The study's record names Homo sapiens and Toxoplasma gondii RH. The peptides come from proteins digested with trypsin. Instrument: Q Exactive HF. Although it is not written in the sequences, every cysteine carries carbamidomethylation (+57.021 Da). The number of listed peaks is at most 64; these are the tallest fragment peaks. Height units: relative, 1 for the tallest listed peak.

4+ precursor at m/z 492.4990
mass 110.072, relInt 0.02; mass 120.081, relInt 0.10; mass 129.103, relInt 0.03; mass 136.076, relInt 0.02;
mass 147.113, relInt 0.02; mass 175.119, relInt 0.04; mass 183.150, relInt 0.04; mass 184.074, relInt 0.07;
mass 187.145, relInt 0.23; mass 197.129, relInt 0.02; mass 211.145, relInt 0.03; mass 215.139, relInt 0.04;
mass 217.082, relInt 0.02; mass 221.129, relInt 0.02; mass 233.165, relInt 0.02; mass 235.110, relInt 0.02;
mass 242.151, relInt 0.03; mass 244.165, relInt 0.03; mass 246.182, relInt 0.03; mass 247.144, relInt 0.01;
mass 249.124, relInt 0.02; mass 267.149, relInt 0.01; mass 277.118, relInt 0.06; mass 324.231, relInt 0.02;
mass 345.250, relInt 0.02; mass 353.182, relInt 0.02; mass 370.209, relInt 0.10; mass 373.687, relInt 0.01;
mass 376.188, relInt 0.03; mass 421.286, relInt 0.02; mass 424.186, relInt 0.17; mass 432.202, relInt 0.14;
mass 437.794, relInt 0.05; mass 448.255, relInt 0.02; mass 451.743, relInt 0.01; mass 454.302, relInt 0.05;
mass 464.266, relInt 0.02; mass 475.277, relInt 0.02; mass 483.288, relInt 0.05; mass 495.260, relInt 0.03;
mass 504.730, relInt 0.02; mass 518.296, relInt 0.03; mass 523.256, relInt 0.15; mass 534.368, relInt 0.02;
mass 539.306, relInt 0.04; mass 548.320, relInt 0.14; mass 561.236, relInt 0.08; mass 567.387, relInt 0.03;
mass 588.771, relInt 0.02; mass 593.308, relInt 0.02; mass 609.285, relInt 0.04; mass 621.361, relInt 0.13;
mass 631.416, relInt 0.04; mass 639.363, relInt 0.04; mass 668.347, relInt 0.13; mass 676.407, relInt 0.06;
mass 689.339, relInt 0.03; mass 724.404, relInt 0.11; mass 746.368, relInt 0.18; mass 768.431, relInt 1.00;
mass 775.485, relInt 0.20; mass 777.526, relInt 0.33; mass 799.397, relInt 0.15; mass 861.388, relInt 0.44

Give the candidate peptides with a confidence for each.
1. IQQLITDFFN(+0.98)GKEPCR (prob. 99%)

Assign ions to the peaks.
175.119: y1
432.202: y3
561.236: y4
689.339: y5
746.368: y6
373.687: y6++
861.388: y7
504.730: y8++
424.186: y10+++
799.397: y13++
242.151: b2
370.209: b3
483.288: b4
353.182: b3-NH3
120.081: imm F

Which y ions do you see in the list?
y1, y3, y4, y5, y6, y7, y8, y10 and y13.

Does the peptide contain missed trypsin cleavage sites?
Cleavage was missed after K12, for a total of 1.

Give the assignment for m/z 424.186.
It is y10+++ at m/z 424.186: the last 10 residues (DFFNGKEPCR), charge 3+.